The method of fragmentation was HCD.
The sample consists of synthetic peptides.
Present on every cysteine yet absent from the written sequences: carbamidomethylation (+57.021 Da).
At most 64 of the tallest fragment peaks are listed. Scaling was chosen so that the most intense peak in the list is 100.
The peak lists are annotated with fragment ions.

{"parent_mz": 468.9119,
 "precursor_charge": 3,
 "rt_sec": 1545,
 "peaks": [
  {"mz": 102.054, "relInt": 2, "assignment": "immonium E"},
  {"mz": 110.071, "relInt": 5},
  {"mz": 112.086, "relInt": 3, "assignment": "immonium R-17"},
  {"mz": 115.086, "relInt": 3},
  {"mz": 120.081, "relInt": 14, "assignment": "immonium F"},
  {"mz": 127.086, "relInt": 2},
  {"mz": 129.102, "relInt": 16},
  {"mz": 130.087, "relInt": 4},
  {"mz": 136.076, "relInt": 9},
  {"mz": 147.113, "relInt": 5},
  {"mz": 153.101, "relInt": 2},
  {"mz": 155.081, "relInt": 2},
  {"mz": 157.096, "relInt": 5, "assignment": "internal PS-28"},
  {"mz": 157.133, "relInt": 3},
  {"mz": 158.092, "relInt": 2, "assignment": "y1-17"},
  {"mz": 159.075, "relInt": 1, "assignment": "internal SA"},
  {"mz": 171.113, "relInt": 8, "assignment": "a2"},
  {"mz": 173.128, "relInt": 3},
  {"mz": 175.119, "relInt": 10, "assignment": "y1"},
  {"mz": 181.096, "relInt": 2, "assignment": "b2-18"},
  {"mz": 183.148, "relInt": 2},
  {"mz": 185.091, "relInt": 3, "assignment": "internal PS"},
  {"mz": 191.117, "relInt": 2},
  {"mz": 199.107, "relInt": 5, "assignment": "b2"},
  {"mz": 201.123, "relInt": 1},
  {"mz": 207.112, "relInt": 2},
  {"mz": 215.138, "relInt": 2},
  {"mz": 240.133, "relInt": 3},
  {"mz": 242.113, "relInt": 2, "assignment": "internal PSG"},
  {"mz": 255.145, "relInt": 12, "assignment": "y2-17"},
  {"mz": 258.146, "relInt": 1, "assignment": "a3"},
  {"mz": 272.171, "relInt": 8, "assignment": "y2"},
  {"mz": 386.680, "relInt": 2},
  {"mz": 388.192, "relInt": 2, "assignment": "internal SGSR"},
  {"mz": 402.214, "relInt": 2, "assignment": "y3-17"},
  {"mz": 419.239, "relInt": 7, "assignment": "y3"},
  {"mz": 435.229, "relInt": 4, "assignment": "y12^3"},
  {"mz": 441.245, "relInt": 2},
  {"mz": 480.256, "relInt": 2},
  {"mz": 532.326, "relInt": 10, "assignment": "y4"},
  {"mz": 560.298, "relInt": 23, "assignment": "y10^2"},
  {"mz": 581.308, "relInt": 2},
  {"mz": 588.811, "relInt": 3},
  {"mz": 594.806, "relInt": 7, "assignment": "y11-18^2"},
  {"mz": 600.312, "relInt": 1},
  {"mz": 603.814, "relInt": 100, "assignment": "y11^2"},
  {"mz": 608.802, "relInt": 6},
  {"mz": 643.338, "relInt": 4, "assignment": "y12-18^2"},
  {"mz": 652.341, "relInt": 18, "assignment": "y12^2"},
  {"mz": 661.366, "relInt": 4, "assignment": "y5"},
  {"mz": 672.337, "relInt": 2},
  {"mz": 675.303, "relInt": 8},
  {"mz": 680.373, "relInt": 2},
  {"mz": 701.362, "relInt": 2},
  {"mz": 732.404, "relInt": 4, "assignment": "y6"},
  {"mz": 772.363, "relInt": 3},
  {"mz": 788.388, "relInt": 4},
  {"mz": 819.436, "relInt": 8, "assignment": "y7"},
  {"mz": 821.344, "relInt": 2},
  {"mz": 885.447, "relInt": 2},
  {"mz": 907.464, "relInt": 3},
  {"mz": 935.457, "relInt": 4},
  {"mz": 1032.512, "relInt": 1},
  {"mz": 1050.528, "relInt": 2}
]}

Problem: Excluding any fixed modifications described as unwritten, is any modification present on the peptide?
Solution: No reportable modification.

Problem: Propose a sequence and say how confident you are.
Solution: TPSGSRSAEIFPR
Est. probability: 0.99
Runners-up: none